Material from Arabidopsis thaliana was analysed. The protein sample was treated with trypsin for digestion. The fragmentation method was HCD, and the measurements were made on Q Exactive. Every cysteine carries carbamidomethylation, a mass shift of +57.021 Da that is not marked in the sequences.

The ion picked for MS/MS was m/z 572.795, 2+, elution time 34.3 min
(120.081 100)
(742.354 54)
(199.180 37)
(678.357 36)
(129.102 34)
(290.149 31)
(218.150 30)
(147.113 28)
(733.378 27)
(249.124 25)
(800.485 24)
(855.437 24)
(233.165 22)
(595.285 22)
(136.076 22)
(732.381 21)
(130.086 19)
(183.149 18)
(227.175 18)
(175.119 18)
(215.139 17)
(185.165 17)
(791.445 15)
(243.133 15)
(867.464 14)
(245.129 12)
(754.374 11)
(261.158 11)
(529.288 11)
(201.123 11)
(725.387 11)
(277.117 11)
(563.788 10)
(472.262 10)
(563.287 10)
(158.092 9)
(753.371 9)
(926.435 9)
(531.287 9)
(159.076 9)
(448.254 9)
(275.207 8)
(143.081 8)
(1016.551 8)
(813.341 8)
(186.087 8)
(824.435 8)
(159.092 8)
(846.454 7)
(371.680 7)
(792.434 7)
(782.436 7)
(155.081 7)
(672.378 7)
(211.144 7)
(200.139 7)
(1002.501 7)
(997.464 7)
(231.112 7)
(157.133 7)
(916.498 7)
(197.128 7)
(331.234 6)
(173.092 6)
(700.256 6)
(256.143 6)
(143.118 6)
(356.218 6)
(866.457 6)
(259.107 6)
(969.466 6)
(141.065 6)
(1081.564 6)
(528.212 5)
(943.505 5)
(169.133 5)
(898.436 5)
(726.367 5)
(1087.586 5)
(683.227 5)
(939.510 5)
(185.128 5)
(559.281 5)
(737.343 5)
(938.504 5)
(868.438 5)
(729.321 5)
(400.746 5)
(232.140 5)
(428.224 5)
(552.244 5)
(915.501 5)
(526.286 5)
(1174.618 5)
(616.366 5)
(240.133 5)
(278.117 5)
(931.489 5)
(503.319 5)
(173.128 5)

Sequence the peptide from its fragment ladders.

Precursor m/z = 572.795, charge = 2+, neutral mass = 1143.575 Da.

With water plus a proton (19.018) as the starting point, the y ladder from the C-terminus reads:
y1 175.119: +156.101 = R
y? 448.254: +273.135 = a gap, left open
y? 595.285: +147.031 = M(+15.99)
y? 742.354: +147.069 = F
y? 855.437: +113.083 = L/I
y? 1002.501: +147.064 = F
How far from the last y ion to MH+? 142.08 = perhaps A + A

With a proton (1.007) as the starting point, the b ladder from the N-terminus reads:
b2 143.081: +142.074 = perhaps A + A
b3 290.149: +147.068 = F

Putting the steps together: <gap 142.074>FLFM[Oxidation]<gap 273.135>R. This is not a full sequence. L = Leu or Ile.

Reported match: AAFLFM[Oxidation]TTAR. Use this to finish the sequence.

Gap 142.074 -> AA (142.074)
Gap 273.135 -> TTA (273.132)
The whole peptide comes to 1143.575 Da, against 1143.575 measured.

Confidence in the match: 99%
Annotation: Imm-F 120.081 | y6 742.354 | y6-CH4SO 678.357 | b3 290.149 | y7 855.437 | y5 595.285 | y1 175.119 | y7-CH4SO 791.445 | p-H2O 2+ 563.788 | y1-NH3 158.092 | y5-CH4SO 531.287 | y4 448.254 | b2 143.081 | y6 2+ 371.680 | y8 1002.501 | y8-CH4SO iso1 939.510 | y8-CH4SO 938.504 | y7 2+ 428.224